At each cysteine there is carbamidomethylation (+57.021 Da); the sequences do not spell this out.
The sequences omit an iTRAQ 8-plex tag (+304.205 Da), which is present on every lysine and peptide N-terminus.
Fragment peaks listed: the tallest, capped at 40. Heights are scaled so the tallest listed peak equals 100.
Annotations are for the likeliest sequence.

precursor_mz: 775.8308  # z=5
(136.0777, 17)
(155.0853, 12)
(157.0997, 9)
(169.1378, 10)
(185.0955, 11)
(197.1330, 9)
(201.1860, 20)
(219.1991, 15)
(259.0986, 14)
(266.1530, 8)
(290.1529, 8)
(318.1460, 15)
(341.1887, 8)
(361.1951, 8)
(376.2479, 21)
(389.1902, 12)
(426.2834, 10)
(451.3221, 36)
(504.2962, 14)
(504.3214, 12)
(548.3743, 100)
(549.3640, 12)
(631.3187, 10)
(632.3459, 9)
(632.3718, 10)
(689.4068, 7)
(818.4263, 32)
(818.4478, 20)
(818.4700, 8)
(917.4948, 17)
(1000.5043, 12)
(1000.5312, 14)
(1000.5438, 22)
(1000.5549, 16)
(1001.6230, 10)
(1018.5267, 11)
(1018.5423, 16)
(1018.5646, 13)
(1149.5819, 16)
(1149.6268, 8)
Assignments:
| m/z | ion |
|---|---|
| 1001.6230 | y7 |
| 376.2479 | b1 +A |
| 818.4263 | b5 |
| 917.4948 | b6 +V |
| 1018.5423 | b7 +T |
| 1149.5819 | b8 +M |
| 1149.6268 | y20-17^2 |
| 1000.5312 | b7-18 |
| 318.1460 | PGY internal |
Proposed sequence: AQQGEVTMLANLADPGYALELSTPVPSVGLPK
ID confidence: 0.90
Formula: C159[13C]14H284N42[15N]2O53S
Monoisotopic mass: 3874.1011 Da
Intensity explained: 23%
Bonds covered: 6 of 31
Observed mass: 3874.118 Da
Residues the ladder does not order: Q2-E5, L9-V25, P26-K32

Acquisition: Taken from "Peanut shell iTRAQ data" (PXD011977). The origin of the sample is Arachis hypogaea. Sample conditions: run type: fraction series; material: shell; extract: high-pH reversed-phase peptide fraction; itraq channels: mixed treatment conditions. Enzyme used for proteolysis: trypsin. The peptides were measured on TripleTOF 5600.